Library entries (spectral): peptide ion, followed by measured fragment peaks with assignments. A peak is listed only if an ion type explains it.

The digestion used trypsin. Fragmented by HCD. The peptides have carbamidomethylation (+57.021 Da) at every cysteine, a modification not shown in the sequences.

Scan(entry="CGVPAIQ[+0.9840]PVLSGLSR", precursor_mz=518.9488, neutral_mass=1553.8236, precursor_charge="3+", x=np.array([141.102,169.097,169.133,175.119,197.128,218.059,243.135,245.125,262.150,282.181,289.133,310.212,317.128,375.234,397.242,411.224,432.256,457.220,485.217,508.274,570.305,598.300,632.371,699.348,727.344,731.438,828.493,923.466,939.523,957.539]), height=np.array([4,16,43,6,28,12,4,3,3,16,10,6,45,3,2,17,27,8,81,3,17,44,100,8,37,25,42,4,8,7]), annotation=["int PA-28","int PA","int VP-28","y1","int VP","b2","int IQ[+0.9840]","y2-17","y2","int PAI","a3","int PVL","b3","y3","int PVLS","int PAIQ[+0.9840]","y4","a5","b5","int PAIQ[+0.9840]P","a6","b6","y6","a7","b7","y7","y8","b9","y9-18","y9"])
Certainty: 98%